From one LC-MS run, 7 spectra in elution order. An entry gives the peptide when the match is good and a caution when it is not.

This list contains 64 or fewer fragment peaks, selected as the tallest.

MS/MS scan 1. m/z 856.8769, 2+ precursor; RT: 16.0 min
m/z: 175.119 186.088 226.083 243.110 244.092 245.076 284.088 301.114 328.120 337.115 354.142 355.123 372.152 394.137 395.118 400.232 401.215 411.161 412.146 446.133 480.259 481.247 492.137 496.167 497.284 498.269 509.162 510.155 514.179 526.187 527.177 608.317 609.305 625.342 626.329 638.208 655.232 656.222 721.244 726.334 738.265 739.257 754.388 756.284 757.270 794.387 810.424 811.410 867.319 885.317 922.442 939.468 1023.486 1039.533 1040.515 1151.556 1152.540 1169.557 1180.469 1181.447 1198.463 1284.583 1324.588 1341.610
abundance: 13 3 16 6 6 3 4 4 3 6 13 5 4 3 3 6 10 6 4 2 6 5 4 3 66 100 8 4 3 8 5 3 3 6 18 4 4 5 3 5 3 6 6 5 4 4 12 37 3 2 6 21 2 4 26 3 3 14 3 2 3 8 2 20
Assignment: ENQGDETQGQQPPQ[Deamidated]R
Assignment confidence: 70%
Alternative assignments: ENQGDETQGQQ[Deamidated]PPQR, probability 20%
The peaks do not settle the modification site.
Marked peaks for the first candidate: [(175.119, "y(1)"), (186.088, "int(QG)"), (226.083, "b(2)-H2O"), (243.110, "int(NQ)"), (244.092, "b(2)"), (245.076, "int(DE)"), (301.114, "int(QGD)"), (354.142, "b(3)-H2O"), (355.123, "b(3)-NH3"), (372.152, "b(3)"), (401.215, "y(3)"), (411.161, "b(4)-H2O"), (412.146, "b(4)-NH3"), (480.259, "y(4)-H2O"), (481.247, "y(4)-NH3"), (498.269, "y(4)"), (526.187, "b(5)-H2O"), (527.177, "b(5)-NH3"), (609.305, "y(5)-NH3"), (626.329, "y(5)"), (655.232, "b(6)-H2O"), (656.222, "b(6)-NH3"), (726.334, "y(13)-H2O++"), (754.388, "y(6)"), (756.284, "b(7)-H2O"), (757.270, "b(7)-NH3"), (794.387, "y(7)-NH3"), (811.410, "y(7)"), (885.317, "b(8)-NH3"), (922.442, "y(8)-NH3"), (939.468, "y(8)"), (1023.486, "y(9)-NH3"), (1040.515, "y(9)"), (1151.556, "y(10)-H2O"), (1152.540, "y(10)-NH3"), (1169.557, "y(10)"), (1198.463, "b(11)-NH3"), (1284.583, "y(11)"), (1324.588, "y(12)-NH3"), (1341.610, "y(12)")]

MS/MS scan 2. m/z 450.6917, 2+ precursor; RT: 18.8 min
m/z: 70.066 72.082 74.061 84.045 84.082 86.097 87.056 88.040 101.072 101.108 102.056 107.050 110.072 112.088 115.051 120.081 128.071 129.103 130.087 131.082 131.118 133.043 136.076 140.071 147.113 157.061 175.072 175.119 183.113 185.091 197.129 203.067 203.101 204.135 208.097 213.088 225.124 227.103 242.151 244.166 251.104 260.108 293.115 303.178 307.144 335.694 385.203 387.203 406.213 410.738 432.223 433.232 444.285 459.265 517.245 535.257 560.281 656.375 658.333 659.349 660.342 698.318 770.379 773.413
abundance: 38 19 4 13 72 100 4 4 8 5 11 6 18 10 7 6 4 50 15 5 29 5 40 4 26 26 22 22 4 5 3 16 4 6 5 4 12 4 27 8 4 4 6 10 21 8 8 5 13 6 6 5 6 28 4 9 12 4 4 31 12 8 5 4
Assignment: SDYEVC[Carbamidomethyl]K
Assignment confidence: 99%
Marked peaks: [(72.082, "imm V"), (84.045, "imm E-H2O"), (84.082, "imm K-NH3"), (88.040, "imm D"), (101.108, "imm K"), (102.056, "imm E"), (129.103, "y(1)-H2O"), (130.087, "y(1)-NH3"), (133.043, "imm C(cam)"), (136.076, "imm Y"), (147.113, "y(1)"), (175.072, "a(2)"), (203.067, "b(2)"), (307.144, "y(2)"), (406.213, "y(3)"), (517.245, "y(4)-H2O"), (535.257, "y(4)"), (698.318, "y(5)")]

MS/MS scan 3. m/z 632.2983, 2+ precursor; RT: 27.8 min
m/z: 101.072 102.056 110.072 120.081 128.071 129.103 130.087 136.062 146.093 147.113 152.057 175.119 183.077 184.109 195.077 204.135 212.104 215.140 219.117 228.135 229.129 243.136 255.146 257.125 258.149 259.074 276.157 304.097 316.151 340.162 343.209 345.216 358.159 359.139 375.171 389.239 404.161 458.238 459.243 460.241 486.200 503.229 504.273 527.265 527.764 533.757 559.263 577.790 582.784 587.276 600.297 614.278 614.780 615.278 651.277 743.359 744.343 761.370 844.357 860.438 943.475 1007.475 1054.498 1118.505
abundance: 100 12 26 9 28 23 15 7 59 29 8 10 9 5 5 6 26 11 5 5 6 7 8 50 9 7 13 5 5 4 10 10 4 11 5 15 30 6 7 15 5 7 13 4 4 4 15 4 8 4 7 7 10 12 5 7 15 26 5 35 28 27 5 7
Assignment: [Carbamidomethyl]-AQM[Oxidation]VQEDLEK
Assignment confidence: 75%
Alternative assignments: anything else, probability 25%
Marked peaks: [(101.072, "a(1)"), (102.056, "imm E"), (129.103, "y(1)-H2O"), (130.087, "y(1)-NH3"), (147.113, "y(1)"), (215.140, "int(LE-CO)"), (228.135, "int(VQ)"), (229.129, "a(2)"), (243.136, "int(LE)"), (257.125, "b(2)"), (258.149, "y(2)-H2O"), (276.157, "y(2)"), (340.162, "b(3)-CH4SO"), (358.159, "int(EDL)"), (375.171, "int(QM[Oxidation]V)"), (389.239, "y(3)"), (404.161, "b(3)"), (486.200, "b(4)-NH3"), (503.229, "b(4)"), (504.273, "y(4)"), (559.263, "y(9)-H2O++"), (600.297, "parent-CH4SO++"), (743.359, "y(6)-H2O"), (744.343, "y(6)-NH3"), (761.370, "y(6)"), (860.438, "y(7)"), (943.475, "y(8)-CH4SO"), (1007.475, "y(8)"), (1118.505, "y(9)-NH3")]

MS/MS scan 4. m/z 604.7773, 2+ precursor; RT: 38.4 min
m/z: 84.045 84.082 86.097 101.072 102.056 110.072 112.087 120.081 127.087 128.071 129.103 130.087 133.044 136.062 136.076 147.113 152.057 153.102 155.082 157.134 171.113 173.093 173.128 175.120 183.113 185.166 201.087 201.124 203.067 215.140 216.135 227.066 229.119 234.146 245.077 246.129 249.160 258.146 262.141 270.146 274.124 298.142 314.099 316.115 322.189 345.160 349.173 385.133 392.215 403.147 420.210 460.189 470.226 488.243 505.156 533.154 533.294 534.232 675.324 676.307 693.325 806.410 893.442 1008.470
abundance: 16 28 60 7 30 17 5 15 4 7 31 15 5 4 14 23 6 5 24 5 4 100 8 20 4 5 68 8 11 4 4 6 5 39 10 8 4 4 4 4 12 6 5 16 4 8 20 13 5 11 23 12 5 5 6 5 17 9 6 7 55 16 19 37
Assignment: AEDSIC[Carbamidomethyl]LADSK
Assignment confidence: 99%
Marked peaks: [(84.045, "imm E-H2O"), (84.082, "imm K-NH3"), (86.097, "imm L/I"), (102.056, "imm E"), (129.103, "y(1)-H2O"), (130.087, "y(1)-NH3"), (133.044, "imm C(cam)"), (147.113, "y(1)"), (173.093, "a(2)"), (173.128, "int(SI-CO)"), (183.113, "int(SI-H2O)"), (201.087, "b(2)"), (201.124, "int(SI)"), (203.067, "int(DS)"), (216.135, "y(2)-H2O"), (227.066, "int(ED-H2O)"), (234.146, "y(2)"), (245.077, "int(ED)"), (246.129, "int(IC[Carbamidomethyl]-CO)"), (258.146, "y(5)-H2O++"), (274.124, "int(IC[Carbamidomethyl])"), (316.115, "b(3)"), (345.160, "int(C[Carbamidomethyl]LA)"), (349.173, "y(3)"), (385.133, "b(4)-H2O"), (403.147, "b(4)"), (420.210, "y(4)"), (460.189, "int(C[Carbamidomethyl]LAD)"), (533.294, "y(5)"), (693.325, "y(6)"), (806.410, "y(7)"), (893.442, "y(8)"), (1008.470, "y(9)")]

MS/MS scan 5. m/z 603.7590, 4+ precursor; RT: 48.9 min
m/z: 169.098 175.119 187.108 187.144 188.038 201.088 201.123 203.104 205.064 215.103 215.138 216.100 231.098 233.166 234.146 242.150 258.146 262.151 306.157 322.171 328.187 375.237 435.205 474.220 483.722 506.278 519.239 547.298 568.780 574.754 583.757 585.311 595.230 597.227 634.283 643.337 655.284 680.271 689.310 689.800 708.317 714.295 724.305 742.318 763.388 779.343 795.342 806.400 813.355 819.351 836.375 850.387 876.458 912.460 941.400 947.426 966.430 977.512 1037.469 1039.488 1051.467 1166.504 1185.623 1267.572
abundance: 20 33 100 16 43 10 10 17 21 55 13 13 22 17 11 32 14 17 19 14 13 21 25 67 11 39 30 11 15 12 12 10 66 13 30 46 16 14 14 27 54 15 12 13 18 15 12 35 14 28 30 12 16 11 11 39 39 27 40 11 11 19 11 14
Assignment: GM[Oxidation]PAHFSDSAQTEAC[Carbamidomethyl]YHMLSR
Assignment confidence: 99%
Marked peaks: [(175.119, "y(1)"), (205.064, "b(2)"), (262.151, "y(2)"), (306.157, "int(PAH)"), (322.171, "y(5)++"), (375.237, "y(3)"), (483.722, "y(7)++"), (506.278, "y(4)"), (519.239, "y(8)++"), (574.754, "y(9)-H2O++"), (583.757, "y(9)++"), (634.283, "y(10)++"), (643.337, "y(5)"), (655.284, "int(PAHFSD)"), (689.310, "y(11)-H2O++"), (689.800, "y(11)-NH3++"), (795.342, "b(8)-CH4SO"), (806.400, "y(6)"), (966.430, "y(7)"), (1037.469, "y(8)"), (1166.504, "y(9)"), (1267.572, "y(10)")]

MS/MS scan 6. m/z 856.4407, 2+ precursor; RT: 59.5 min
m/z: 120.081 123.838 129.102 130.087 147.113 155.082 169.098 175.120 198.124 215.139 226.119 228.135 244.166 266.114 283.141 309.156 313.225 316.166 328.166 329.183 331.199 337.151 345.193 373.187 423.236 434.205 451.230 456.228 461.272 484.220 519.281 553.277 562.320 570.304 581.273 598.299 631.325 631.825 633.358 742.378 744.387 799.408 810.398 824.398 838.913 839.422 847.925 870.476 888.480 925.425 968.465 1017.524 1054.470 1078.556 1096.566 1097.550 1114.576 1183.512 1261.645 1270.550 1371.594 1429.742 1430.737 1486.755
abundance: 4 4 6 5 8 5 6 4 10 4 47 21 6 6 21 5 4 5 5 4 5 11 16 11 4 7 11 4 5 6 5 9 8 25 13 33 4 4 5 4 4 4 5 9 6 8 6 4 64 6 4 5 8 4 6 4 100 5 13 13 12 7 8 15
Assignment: PQGPAFPEPGTATGSGIK
Assignment confidence: 99%
Marked peaks: [(120.081, "imm F"), (129.102, "y(1)-H2O"), (130.087, "y(1)-NH3"), (147.113, "y(1)"), (155.082, "int(GP)"), (169.098, "int(PA)"), (198.124, "a(2)"), (226.119, "b(2)"), (266.114, "b(3)-NH3"), (283.141, "b(3)"), (316.166, "int(PAF)"), (373.187, "int(GPAF)"), (423.236, "a(5)"), (434.205, "b(5)-NH3"), (451.230, "b(5)"), (461.272, "y(5)"), (562.320, "y(6)"), (570.304, "a(6)"), (581.273, "b(6)-NH3"), (598.299, "b(6)"), (631.325, "y(13)++"), (631.825, "y(13)++ isotope"), (633.358, "y(7)"), (824.398, "b(8)"), (847.925, "parent-NH3++"), (870.476, "y(10)-H2O"), (888.480, "y(10)"), (1017.524, "y(11)"), (1096.566, "y(12)-H2O"), (1097.550, "y(12)-NH3"), (1114.576, "y(12)"), (1261.645, "y(13)"), (1429.742, "y(15)"), (1430.737, "y(15) isotope"), (1486.755, "y(16)")]

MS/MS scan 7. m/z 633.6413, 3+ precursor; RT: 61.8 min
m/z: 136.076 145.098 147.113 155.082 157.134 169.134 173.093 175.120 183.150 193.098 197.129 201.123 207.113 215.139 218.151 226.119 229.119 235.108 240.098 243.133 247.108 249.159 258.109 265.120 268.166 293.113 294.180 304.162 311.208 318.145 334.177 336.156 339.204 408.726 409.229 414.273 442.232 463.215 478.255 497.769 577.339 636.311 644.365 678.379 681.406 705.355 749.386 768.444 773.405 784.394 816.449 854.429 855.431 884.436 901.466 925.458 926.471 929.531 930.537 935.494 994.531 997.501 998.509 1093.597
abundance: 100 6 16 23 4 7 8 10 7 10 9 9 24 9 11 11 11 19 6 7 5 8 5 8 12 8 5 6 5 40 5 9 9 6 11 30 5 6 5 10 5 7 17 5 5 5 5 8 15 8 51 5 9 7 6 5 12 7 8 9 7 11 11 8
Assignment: AYVEIEYEQETEPVAK with an M+1 precursor
Assignment confidence: 99%
Marked peaks: [(136.076, "imm Y"), (147.113, "y(1)"), (201.123, "y(2)-NH3"), (207.113, "a(2)"), (218.151, "y(2)"), (235.108, "b(2)"), (268.166, "int(PVA)"), (334.177, "b(3)"), (414.273, "y(4)"), (442.232, "y(8)-H2O++"), (644.365, "y(6)"), (773.405, "y(7)"), (884.436, "y(8)-NH3"), (901.466, "y(8)")]

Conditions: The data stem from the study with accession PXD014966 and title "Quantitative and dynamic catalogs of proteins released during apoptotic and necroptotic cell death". organism=Homo sapiens. The study maps proteins released by human myeloid cells undergoing TNF-induced apoptosis or necroptosis using label-free proteomics in time-course experiments. These runs are total proteomes of cells treated with vehicle, a caspase inhibitor, or TNF plus a SMAC mimetic for 1 to 7 hours. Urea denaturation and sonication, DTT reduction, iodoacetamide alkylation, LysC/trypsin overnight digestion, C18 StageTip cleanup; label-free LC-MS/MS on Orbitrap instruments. Recorded for this sample: time: 7 h; method: label-free. Protein digestion was performed with trypsin. How were the ions fragmented? By HCD.